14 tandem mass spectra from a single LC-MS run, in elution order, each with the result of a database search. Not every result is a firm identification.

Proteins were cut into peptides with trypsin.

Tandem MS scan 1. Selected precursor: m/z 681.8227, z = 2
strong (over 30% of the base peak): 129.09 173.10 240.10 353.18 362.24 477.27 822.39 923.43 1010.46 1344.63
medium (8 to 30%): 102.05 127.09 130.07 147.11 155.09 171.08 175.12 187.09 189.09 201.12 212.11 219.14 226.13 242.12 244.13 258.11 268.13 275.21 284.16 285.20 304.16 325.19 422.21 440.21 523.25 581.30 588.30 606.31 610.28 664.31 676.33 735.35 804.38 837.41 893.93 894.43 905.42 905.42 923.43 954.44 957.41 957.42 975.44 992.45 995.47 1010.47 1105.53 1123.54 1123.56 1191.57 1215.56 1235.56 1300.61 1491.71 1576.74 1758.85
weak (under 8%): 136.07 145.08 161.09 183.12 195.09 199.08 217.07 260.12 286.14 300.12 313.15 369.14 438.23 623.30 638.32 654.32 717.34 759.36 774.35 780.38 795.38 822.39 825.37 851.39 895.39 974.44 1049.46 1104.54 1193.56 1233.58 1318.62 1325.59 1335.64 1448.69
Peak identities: 275.21 (y(2)+ +KK), 362.24 (y(3)+ +S), 588.30 (y(5)+ +EN[-17.0265]), 717.34 (y(6)+ +E), 804.38 (y(7)+ +S), 905.42 (y(8)+ +T), 992.45 (y(9)+ +S), 1105.53 (y(10)+ +L), 1233.58 (y(11)+ +Q), 258.11 (b(2)+ +EQ), 974.44 (y(9)-H2O+), 975.44 (y(9)-NH3+), 1215.56 (y(11)-H2O+), 240.10 (b(2)-H2O+), 353.18 (b(3)-H2O+), 440.21 (b(4)-H2O+), 102.05 (a(1)+)
Peptide: EQLSTSEEN[-17.0265]SKK
Probability: 70%
Measured neutral mass: 1361.631 Da

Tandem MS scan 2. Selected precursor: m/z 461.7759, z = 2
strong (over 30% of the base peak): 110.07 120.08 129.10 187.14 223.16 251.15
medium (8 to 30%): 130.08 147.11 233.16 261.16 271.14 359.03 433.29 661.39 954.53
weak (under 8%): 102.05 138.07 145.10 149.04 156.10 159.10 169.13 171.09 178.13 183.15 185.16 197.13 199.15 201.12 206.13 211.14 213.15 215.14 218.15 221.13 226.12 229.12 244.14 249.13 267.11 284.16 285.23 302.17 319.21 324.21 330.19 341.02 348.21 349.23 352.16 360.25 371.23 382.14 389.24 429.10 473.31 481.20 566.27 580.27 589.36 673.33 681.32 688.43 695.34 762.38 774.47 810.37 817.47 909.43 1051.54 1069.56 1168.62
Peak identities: 147.11 (y(1)+ +K), 473.31 (y(4)+ +IVN), 774.47 (y(7)+ +ITS), 261.16 (b(2)+ +FI), 661.39 (b(6)+), 129.10 (y(1)-H2O+), 233.16 (a(2)+), 120.08 (Imm-F)
Peptide: FITSIVNK picked at isotope +1
Probability: 65%
Measured neutral mass: 921.537 Da (M+1 peak)

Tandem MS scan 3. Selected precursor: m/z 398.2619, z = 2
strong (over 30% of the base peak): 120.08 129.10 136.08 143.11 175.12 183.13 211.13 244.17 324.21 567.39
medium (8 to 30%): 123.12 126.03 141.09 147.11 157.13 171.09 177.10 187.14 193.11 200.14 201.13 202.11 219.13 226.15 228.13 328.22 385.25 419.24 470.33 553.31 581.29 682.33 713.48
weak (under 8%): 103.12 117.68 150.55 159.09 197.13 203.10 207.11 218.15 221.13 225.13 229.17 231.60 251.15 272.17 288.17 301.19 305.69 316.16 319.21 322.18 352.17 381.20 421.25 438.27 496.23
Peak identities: 147.11 (y(1)+ +K), 244.17 (y(2)+ +P), 470.33 (y(4)+ +LL), 567.39 (y(5)+ +P), 228.13 (b(2)+ +LN), 438.27 (b(4)+ +PL), 129.10 (y(1)-H2O+), 226.15 (y(2)-H2O+), 421.25 (b(4)-NH3+), 200.14 (a(2)+)
Peptide: LNPLLPK picked at isotope +1
Probability: 95%
Molecular formula: C38H67N9O9 | Bond coverage: 5 of 6 | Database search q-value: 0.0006 | Measured neutral mass: 794.509 Da (M+1 peak)

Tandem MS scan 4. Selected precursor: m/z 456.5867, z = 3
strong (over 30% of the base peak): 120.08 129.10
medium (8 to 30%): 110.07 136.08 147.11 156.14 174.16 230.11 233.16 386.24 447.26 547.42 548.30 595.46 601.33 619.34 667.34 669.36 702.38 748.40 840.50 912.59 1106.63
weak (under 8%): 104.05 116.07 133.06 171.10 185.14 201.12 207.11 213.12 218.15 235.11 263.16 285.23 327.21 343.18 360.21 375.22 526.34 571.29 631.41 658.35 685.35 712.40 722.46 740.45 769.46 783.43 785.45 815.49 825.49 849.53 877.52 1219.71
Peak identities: 147.11 (y(1)+ +K), 218.15 (y(2)+ +A), 548.30 (y(6)+), 619.34 (y(7)+ +A), 601.33 (b(5)+), 748.40 (b(6)+ +F), 129.10 (y(1)-H2O+), 201.12 (y(2)-NH3+), 230.11 (internal-SAA), 120.08 (Imm-F)
Peptide: LKVEMFATSAAAK picked at isotope +1
Probability: 99%
Molecular formula: C61H103N15O18S | Bond coverage: 5 of 12 | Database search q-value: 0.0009 | Measured neutral mass: 1366.738 Da (M+1 peak)

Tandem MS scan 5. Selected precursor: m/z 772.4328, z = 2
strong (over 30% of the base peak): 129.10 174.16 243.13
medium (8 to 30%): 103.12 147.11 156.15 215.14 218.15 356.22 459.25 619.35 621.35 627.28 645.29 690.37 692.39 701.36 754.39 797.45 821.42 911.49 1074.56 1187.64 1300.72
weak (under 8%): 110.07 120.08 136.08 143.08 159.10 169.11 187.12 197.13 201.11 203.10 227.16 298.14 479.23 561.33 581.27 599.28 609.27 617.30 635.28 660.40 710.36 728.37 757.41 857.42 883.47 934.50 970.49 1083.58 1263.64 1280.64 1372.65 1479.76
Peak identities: 218.15 (y(2)+ +AK), 561.33 (y(5)+ +TLE), 660.40 (y(6)+ +V), 797.45 (y(7)+ +H), 911.49 (y(8)+ +N), 1074.56 (y(9)+ +Y), 1187.64 (y(10)+ +L), 1300.72 (y(11)+ +I), 243.13 (b(2)+ +IE), 356.22 (b(3)+ +I), 883.47 (b(7)+), 1083.58 (b(9)+ +VT), 129.10 (y(1)-H2O+), 690.37 (b(12)-NH3++), 215.14 (a(2)+), 110.07 (Imm-H), 136.08 (Imm-Y)
Peptide: IEILYNHVTLEAK picked at isotope +1
Probability: 99%
Molecular formula: C71H115N17O21 | Bond coverage: 9 of 12 | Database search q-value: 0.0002 | Measured neutral mass: 1542.851 Da (M+1 peak)

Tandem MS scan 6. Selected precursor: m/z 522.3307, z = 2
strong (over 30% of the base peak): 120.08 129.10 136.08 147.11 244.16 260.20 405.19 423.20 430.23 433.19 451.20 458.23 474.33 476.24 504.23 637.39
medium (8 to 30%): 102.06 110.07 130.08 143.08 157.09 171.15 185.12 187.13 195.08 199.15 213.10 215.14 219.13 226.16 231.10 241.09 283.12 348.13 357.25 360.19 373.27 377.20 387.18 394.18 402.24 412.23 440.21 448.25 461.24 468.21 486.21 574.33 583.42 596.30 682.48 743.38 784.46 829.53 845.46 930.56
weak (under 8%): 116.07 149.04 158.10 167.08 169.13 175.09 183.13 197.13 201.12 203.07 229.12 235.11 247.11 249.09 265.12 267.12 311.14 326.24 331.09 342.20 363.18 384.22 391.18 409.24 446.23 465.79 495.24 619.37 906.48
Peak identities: 147.11 (y(1)+ +K), 244.16 (y(2)+ +P), 357.25 (y(3)+ +L), 583.42 (y(5)+ +LI), 682.48 (y(6)+ +V), 930.56 (y(8)+ +TM[+15.9949]), 465.79 (y(8)++), 215.14 (b(2)+ +IT), 461.24 (b(4)+ +M[+15.9949]V), 574.33 (b(5)+ +L), 226.16 (y(2)-H2O+), 197.13 (b(2)-H2O+)
Peptide: ITM[+15.9949]VLILPK
Probability: 90%
Molecular formula: C49H90N10O12S | Bond coverage: 8 of 8 | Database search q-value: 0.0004 | Measured neutral mass: 1042.647 Da | Peptide ends: one end was not made by the enzyme

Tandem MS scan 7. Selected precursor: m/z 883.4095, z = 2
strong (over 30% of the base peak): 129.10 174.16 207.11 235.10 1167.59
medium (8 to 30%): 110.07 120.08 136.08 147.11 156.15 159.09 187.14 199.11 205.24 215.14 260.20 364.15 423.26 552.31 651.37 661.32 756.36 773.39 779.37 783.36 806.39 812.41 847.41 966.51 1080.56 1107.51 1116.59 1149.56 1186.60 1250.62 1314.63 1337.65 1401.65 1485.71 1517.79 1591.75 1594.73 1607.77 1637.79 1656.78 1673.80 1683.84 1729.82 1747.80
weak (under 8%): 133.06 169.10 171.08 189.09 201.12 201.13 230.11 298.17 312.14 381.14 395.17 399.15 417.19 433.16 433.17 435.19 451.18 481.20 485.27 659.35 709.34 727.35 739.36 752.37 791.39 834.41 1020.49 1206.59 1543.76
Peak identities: 260.20 (y(2)+ +LK), 423.26 (y(3)+ +Y), 552.31 (y(4)+ +E), 651.37 (y(5)+ +V), 966.51 (y(8)+ +SDL), 1080.56 (y(9)+ +N), 1167.59 (y(10)+ +S), 1314.63 (y(11)+ +M[+15.9949]), 1401.65 (y(12)+ +S), 364.15 (b(3)+ +SFE), 451.18 (b(4)+ +S), 129.10 (y(1)-H2O+), 1149.56 (y(10)-H2O+), 1250.62 (y(11)-CH4SO+), 433.17 (b(4)-H2O+), 207.11 (a(2)+), 120.08 (Imm-F), 136.08 (Imm-Y)
Peptide: SFESM[+15.9949]SNSDLVEYLK picked at isotope +1
Probability: 99%
Molecular formula: C76H117N17O29S | Bond coverage: 9 of 14 | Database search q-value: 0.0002 | Measured neutral mass: 1764.804 Da (M+1 peak)

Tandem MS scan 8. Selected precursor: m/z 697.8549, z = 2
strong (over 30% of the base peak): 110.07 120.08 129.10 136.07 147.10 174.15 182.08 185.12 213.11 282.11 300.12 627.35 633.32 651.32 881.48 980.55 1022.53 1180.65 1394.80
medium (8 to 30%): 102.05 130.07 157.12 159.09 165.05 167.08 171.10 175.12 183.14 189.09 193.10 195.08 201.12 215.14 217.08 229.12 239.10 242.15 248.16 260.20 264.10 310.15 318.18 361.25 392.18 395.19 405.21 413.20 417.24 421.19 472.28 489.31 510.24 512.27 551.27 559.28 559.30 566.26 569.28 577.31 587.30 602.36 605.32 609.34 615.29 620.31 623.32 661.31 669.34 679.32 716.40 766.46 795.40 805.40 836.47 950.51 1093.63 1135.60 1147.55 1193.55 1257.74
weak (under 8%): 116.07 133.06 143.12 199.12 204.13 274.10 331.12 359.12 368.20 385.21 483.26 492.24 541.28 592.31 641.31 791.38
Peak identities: 204.13 (y(2)+ +GK), 318.18 (y(3)+ +N), 417.24 (y(4)+ +V), 716.40 (y(6)+ +WI), 950.51 (y(8)+ +SF), 217.08 (b(2)+ +SE), 274.10 (b(3)+ +G), 331.12 (b(4)+ +G), 129.10 (y(1)-H2O+), 189.09 (a(2)+), 102.05 (Imm-E), 120.08 (Imm-F), 159.09 (Imm-W)
Peptide: SEGGLSFWIVNGK picked at isotope +1
Probability: 80%
Measured neutral mass: 1393.695 Da (M+1 peak)

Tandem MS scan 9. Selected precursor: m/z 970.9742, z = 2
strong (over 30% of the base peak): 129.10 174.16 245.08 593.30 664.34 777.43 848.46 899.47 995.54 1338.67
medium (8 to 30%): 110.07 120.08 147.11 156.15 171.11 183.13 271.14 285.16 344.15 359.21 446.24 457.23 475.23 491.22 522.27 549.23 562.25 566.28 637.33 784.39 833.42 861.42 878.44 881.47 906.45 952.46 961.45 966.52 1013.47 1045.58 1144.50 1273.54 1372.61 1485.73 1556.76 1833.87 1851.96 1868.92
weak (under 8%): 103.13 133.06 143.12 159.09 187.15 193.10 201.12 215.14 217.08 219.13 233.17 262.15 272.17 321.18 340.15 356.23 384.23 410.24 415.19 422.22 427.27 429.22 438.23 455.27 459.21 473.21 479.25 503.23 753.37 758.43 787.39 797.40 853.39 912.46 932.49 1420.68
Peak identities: 147.11 (y(1)+ +K), 321.18 (y(3)+ +SS), 422.22 (y(4)+ +T), 479.25 (y(5)+ +G), 566.28 (y(6)+ +S), 637.33 (y(7)+ +A), 784.39 (y(8)+ +F), 1013.47 (y(10)+ +ND), 1144.50 (y(11)+ +M), 1273.54 (y(12)+ +E), 1372.61 (y(13)+ +V), 285.16 (b(3)+ +GLN), 384.23 (b(4)+ +V), 455.27 (b(5)+ +A), 129.10 (y(1)-H2O+), 438.23 (b(5)-NH3+), 143.12 (a(2)+), 356.23 (a(4)+), 427.27 (a(5)+), 120.08 (Imm-F)
Peptide: GLNVALVEMNDFASGTSSK picked at isotope +1
Probability: 99%
Molecular formula: C82H134N22O30S | Bond coverage: 14 of 18 | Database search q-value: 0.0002 | Measured neutral mass: 1939.934 Da (M+1 peak)

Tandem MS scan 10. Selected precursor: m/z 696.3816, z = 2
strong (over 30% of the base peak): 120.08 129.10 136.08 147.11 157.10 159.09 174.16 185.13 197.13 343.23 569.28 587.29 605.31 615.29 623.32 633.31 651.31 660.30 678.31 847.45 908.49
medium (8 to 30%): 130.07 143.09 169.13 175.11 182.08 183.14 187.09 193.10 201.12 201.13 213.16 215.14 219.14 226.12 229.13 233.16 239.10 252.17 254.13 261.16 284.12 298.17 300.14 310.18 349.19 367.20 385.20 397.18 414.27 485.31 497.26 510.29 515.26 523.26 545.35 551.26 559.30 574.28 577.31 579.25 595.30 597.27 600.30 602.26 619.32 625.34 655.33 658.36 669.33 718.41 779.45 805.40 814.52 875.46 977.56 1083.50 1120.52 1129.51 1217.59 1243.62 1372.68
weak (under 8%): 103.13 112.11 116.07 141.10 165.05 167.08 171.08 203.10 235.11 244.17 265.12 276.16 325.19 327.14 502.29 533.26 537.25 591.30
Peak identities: 147.11 (y(1)+ +K), 343.23 (y(3)+ +PV), 414.27 (y(4)+ +A), 485.31 (y(5)+ +A), 779.45 (y(7)+ +FF), 908.49 (y(8)+ +E), 197.13 (b(2)+ +[+26.0157]-LG), 298.17 (b(3)+ +T), 385.20 (b(4)+ +S), 129.10 (y(1)-H2O+), 367.20 (b(4)-H2O+), 112.11 (a(1)+), 169.13 (a(2)+), 120.08 (Imm-F)
Peptide: [+26.0157]-LGTSVEFFAAPVK
Probability: 85%
Bond coverage: 9 of 12 | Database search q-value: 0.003 | Measured neutral mass: 1390.749 Da

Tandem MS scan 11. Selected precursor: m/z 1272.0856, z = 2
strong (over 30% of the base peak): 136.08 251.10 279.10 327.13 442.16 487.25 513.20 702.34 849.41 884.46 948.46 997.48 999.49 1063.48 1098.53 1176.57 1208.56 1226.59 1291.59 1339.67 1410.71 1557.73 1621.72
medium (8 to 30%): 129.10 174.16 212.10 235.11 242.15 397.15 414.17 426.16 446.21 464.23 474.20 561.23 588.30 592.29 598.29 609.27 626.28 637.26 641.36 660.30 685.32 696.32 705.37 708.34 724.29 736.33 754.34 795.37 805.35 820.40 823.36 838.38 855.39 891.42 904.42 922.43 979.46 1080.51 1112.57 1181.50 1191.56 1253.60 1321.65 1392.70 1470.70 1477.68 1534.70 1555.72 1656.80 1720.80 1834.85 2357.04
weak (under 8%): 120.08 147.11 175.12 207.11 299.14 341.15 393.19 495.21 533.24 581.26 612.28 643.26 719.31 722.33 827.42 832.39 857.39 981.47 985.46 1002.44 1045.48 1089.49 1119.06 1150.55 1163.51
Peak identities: nothing assigned
Peptide: unidentified
Measured neutral mass: 2542.157 Da

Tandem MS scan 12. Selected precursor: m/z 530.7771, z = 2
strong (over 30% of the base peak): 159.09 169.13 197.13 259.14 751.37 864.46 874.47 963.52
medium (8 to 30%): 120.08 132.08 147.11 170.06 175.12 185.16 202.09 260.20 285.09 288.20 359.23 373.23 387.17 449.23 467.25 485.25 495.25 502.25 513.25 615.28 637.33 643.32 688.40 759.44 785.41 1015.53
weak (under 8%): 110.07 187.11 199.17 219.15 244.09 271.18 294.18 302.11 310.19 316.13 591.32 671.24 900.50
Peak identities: 147.11 (y(1)+ +K), 260.20 (y(2)+ +L), 688.40 (y(5)+ +WEL), 759.44 (y(6)+ +A), 874.47 (y(7)+ +D), 302.11 (b(2)+ +WD), 159.09 (Imm-W)
Peptide: WDAWELLK
Probability: 90%
Molecular formula: C52H73N11O13 | Bond coverage: 5 of 7 | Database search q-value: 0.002 | Measured neutral mass: 1059.540 Da

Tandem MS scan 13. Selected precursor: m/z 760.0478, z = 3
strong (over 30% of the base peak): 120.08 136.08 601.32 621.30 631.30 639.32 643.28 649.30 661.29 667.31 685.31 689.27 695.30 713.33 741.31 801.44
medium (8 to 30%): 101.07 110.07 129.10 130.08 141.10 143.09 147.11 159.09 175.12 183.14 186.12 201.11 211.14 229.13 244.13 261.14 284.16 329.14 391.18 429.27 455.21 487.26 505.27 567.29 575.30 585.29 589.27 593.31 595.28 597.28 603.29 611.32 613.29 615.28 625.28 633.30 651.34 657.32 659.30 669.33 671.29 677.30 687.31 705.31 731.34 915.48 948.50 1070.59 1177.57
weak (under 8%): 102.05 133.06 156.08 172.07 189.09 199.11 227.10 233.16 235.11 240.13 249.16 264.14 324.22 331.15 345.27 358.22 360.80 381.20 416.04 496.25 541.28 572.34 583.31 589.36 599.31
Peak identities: 147.11 (y(1)+ +K), 391.18 (y(3)+ +DE), 601.32 (y(5)+ +PI), 801.44 (y(7)+ +SL), 948.50 (y(8)+ +F), 1177.57 (y(10)+ +ND), 211.14 (b(2)+ +LP), 324.22 (b(3)+ +I), 915.48 (b(8)+), 129.10 (y(1)-H2O+), 244.13 (y(4)-NH3++), 583.31 (y(5)-H2O+), 455.21 (internal-PIDE), 487.26 (internal-PIFE), 101.07 (Imm-Q), 120.08 (Imm-F)
Peptide: LPIFEISDQGNDFSLPIDEK picked at isotope +1
Probability: 90%
Molecular formula: C103H157N23O35 | Bond coverage: 9 of 19 | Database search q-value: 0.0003 | Measured neutral mass: 2277.122 Da (M+1 peak)

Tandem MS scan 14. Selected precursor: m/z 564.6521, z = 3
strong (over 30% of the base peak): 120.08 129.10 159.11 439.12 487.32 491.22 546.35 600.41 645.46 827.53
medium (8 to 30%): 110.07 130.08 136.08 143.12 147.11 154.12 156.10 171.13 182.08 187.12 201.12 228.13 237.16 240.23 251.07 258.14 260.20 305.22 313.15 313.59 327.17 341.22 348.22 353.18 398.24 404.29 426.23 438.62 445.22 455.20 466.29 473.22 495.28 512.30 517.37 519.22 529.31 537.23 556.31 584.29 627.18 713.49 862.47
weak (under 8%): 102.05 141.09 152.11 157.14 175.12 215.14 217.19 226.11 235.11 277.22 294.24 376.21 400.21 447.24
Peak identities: 147.11 (y(1)+ +K), 260.20 (y(2)+ +L), 487.32 (y(4)+ +NL), 600.41 (y(5)+ +L), 713.49 (y(6)+ +L), 827.53 (y(7)+ +N), 258.14 (b(3)+ +SGI), 129.10 (y(1)-H2O+), 327.17 (b(4)-H2O+), 426.23 (b(5)-H2O+), 341.22 (internal-NLL), 120.08 (Imm-F)
Peptide: SGISVASDFNLLNLLK picked at isotope +1
Probability: 90%
Molecular formula: C76H127N19O24 | Bond coverage: 7 of 15 | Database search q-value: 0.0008 | Measured neutral mass: 1690.934 Da (M+1 peak)